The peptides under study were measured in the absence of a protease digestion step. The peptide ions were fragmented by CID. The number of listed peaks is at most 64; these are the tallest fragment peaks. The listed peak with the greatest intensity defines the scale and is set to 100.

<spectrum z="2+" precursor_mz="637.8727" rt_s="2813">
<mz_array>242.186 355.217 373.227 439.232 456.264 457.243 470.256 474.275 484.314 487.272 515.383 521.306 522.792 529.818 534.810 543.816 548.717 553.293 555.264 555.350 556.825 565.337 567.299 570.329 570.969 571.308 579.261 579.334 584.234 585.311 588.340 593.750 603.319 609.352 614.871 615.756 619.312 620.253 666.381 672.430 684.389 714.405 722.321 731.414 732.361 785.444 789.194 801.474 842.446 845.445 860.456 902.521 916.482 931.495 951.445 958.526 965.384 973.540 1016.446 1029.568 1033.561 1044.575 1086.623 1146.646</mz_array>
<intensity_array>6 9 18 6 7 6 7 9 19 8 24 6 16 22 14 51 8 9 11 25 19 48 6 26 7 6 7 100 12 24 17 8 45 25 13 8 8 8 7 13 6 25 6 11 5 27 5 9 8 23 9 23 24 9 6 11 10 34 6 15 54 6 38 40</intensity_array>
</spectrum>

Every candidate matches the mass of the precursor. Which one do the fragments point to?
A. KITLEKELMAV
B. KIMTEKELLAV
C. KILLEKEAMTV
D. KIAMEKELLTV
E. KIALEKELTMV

Option B.

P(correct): 0.99
Fragment matches:
mz,ion
672.430,y6
801.474,y7
902.521,y8
1033.561,y9
1146.646,y10
242.186,b2
373.227,b3
474.275,b4
603.319,b5
731.414,b6
860.456,b7
973.540,b8
487.272,b8++
1086.623,b9
543.816,b9++
579.334,b10++
355.217,b3-H2O
456.264,b4-H2O
585.311,b5-H2O
842.446,b7-H2O
534.810,b9-H2O++
570.329,b10-H2O++
484.314,int KELL